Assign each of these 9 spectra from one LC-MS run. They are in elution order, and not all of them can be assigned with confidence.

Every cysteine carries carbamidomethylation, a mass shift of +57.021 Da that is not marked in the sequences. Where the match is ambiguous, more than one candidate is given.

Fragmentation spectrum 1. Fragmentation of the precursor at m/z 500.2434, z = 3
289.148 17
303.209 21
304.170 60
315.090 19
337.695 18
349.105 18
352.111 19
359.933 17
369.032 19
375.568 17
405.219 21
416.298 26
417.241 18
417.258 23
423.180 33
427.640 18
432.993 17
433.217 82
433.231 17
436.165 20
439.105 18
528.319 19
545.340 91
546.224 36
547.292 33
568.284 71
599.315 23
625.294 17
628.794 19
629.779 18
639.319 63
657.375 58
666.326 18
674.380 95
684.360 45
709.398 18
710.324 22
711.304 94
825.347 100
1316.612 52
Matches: {"FREYDNEELRK": "confident"}
Assigned peaks:
- y2, 303.209
- b2, 304.170
- y5²⁺, 337.695
- a3, 405.219
- y3, 416.298
- b3, 433.217
- y4-NH3, 528.319
- y4, 545.340
- y5, 674.380
- b5, 711.304
- b6, 825.347

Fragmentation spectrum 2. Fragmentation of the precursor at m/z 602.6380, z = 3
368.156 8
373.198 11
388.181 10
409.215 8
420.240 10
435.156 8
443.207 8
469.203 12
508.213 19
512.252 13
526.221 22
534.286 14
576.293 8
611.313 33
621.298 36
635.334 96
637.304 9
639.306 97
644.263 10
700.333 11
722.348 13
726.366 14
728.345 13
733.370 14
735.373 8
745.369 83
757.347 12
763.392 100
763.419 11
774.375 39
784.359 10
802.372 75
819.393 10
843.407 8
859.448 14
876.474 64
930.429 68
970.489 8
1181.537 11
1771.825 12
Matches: {"TEHTGLYQLQTNSVSK": "confident"}
Assigned peaks:
- b3, 368.156
- y7-H2O²⁺, 373.198
- internal NSVS, 388.181
- internal HTGL, 409.215
- y4, 420.240
- b4, 469.203
- b5-H2O, 508.213
- b5, 526.221
- y5, 534.286
- a6, 611.313
- b6-H2O, 621.298
- y6, 635.334
- b6, 639.306
- b13-H2O²⁺, 728.345
- y7, 763.392
- a7, 774.375
- b7-H2O, 784.359
- b7, 802.372
- y8-NH3, 859.448
- y8, 876.474
- b8, 930.429

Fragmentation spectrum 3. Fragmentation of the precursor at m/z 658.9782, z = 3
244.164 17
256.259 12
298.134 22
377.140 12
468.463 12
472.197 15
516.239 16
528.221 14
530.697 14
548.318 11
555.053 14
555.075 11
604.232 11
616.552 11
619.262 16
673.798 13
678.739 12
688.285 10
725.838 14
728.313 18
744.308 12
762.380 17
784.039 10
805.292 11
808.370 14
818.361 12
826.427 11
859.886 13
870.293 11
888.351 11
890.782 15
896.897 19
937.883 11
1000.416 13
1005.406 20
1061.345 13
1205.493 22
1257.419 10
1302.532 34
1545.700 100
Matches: {"AIASSPAEQYCHSLTDPK": "tentative"}
Assigned peaks:
- y2, 244.164
- y14-NH3²⁺, 808.370
- y13, 1545.700

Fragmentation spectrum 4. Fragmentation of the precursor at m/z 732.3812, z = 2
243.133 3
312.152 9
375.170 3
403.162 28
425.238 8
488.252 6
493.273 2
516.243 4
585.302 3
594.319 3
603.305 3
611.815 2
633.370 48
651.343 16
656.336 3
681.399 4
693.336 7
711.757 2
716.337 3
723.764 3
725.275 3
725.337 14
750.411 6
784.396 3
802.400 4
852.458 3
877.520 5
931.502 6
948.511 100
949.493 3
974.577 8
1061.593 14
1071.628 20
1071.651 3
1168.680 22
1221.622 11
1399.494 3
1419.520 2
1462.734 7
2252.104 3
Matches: {"LECLPTVGTFAQK": "confident"}
Assigned peaks:
- b2, 243.133
- a3, 375.170
- b3, 403.162
- a4, 488.252
- y4, 493.273
- b4, 516.243
- y5, 594.319
- y6, 651.343
- y7, 750.411
- y9, 948.511
- y10, 1061.593
- y11, 1221.622

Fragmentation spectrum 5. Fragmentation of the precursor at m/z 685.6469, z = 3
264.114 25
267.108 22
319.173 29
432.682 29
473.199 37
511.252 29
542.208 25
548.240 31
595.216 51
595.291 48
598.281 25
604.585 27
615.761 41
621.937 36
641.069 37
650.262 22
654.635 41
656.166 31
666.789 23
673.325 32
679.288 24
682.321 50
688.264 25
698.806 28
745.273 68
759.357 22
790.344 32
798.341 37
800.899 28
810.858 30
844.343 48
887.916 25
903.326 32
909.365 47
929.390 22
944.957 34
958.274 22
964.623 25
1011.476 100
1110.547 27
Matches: {"EHFEDSVTVSELSPGMYK": "fairly confident"}
Assigned peaks:
- b2, 267.108
- b8²⁺, 473.199
- y5, 595.291
- y6, 682.321
- b6, 745.273
- b7, 844.343
- y9, 1011.476
- y10, 1110.547

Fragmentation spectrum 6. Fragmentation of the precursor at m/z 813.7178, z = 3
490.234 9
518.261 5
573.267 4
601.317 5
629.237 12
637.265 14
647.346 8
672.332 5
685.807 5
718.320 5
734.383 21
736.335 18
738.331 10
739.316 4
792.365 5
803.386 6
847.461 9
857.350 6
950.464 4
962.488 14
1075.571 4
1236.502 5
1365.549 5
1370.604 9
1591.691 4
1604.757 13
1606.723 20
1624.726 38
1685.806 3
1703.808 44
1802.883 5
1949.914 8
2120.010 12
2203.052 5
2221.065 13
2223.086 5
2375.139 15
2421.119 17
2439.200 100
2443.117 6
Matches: {"M[Oxidation]ATAVM[Oxidation]VPTEDADLDLSYSHLK": "fairly confident"}
Assigned peaks:
- b5, 490.234
- b6-CH4SO, 573.267
- internal PTEDAD, 629.237
- b6, 637.265
- y5, 647.346
- b7-CH4SO, 672.332
- b7-H2O, 718.320
- y6, 734.383
- b7, 736.335
- y7, 847.461
- y8, 962.488
- y9, 1075.571
- y15-H2O, 1685.806
- y15, 1703.808
- y16, 1802.883
- y17, 1949.914
- y19, 2120.010
- y20-H2O, 2203.052
- y20, 2221.065

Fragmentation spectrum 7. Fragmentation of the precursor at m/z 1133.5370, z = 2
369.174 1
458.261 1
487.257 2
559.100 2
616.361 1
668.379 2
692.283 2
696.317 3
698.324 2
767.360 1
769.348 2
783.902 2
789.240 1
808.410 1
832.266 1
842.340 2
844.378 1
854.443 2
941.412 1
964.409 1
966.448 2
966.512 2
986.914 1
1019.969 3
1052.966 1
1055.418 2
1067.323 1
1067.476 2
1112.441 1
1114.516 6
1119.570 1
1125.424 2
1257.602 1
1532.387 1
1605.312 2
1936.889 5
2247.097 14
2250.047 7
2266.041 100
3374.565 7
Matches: {"EVTGVNADGNPVFGAAAGTEDFK": "tentative"}
Assigned peaks:
- b4-H2O, 369.174
- y6, 696.317
- y7, 767.360
- b8-NH3, 769.348
- y10, 966.448
- y20, 1936.889

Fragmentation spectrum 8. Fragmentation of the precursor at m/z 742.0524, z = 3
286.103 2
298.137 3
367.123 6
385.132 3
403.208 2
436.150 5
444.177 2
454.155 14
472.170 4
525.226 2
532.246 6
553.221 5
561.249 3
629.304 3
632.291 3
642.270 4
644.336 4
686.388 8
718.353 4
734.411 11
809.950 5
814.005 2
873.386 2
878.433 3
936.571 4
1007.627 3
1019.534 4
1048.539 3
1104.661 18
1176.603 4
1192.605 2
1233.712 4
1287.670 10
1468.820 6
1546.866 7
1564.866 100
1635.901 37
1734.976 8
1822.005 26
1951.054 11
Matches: {"EGSESVAPPHEPATLTFTILK": "confident"}
Assigned peaks:
- internal EPA, 298.137
- b4-H2O, 385.132
- internal APPH, 403.208
- b5-H2O, 472.170
- internal PHEPA, 532.246
- internal PPHEPA, 629.304
- b7-H2O, 642.270
- y13²⁺, 734.411
- y15-NH3²⁺, 809.950
- y8, 936.571
- y19²⁺, 1019.534
- y10, 1104.661
- y11, 1233.712
- y14-H2O, 1546.866
- y14, 1564.866
- y15, 1635.901
- y16, 1734.976
- y17, 1822.005
- y18, 1951.054

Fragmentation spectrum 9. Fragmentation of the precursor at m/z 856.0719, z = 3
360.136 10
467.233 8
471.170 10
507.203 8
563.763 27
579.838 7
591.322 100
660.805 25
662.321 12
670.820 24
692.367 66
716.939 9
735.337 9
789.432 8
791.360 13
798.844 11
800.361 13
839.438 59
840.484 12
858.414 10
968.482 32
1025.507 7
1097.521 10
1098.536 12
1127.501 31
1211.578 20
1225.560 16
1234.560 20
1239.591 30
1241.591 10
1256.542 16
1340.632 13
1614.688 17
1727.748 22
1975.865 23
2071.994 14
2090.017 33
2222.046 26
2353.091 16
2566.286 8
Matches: {"VDMMGEVHNLITEEEFTPGVYR": "fairly confident"}
Assigned peaks:
- b9²⁺, 507.203
- b10²⁺, 563.763
- y5, 591.322
- b12²⁺, 670.820
- y6, 692.367
- b13²⁺, 735.337
- b14-NH3²⁺, 791.360
- y7, 839.438
- y8, 968.482
- y9, 1097.521
- y21-NH3²⁺, 1225.560
- b11, 1239.591
- b12, 1340.632
- b15, 1727.748
- b17, 1975.865
- y18-H2O, 2071.994
- y18, 2090.017

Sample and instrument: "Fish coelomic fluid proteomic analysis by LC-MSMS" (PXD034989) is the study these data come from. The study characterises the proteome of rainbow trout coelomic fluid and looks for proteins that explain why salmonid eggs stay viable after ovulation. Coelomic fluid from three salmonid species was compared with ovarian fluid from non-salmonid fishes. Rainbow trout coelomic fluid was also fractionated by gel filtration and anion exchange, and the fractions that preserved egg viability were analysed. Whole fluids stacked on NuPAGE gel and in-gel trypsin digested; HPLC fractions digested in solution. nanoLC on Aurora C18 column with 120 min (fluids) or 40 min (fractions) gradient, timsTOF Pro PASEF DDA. The digest was prepared with trypsin. Spectra were acquired on timsTOF Pro.